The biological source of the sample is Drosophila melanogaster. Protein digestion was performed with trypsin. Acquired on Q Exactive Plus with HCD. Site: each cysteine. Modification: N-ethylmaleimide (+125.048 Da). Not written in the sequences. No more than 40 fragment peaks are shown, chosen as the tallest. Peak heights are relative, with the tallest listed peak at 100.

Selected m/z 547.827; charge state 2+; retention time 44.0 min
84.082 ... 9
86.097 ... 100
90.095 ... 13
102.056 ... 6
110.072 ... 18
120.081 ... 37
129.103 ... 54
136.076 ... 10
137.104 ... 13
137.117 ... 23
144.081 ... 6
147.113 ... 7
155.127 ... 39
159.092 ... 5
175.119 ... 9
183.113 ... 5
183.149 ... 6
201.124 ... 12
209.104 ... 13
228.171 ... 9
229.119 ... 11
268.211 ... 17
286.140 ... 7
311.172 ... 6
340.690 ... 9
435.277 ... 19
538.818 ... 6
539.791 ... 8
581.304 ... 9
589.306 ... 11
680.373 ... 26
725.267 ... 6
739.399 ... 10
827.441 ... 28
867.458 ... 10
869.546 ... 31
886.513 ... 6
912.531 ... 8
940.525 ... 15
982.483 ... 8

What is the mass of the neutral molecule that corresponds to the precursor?
1093.639 Da, from (m/z − 1.00728) × 2.

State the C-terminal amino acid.
Lysine, symbol K.

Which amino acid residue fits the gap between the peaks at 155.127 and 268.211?
The gap amounts to 113.084; the matching residue is leucine or isoleucine (L/I) at residue mass 113.084.

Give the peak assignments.
L/I immonium at 86.097 | F immonium at 120.081 | y(1)-H2O at 137.117 | y(1) at 155.127 | y(2) at 268.211 | b(3) at 311.172 | b(7)++ at 340.690 | p-H2O++ at 538.818 | b(6) at 581.304 | b(7) at 680.373 | b(8) at 827.441 | a(9) at 912.531 | b(9) at 940.525

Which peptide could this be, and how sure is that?
R[+10.0083]SGVGNVFIK[+8.0142] (confident, 99%)

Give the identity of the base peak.
The signal at m/z 86.097 corresponds to L/I immonium, namely the immonium ion of leucine or isoleucine.

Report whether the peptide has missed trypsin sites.
None were missed.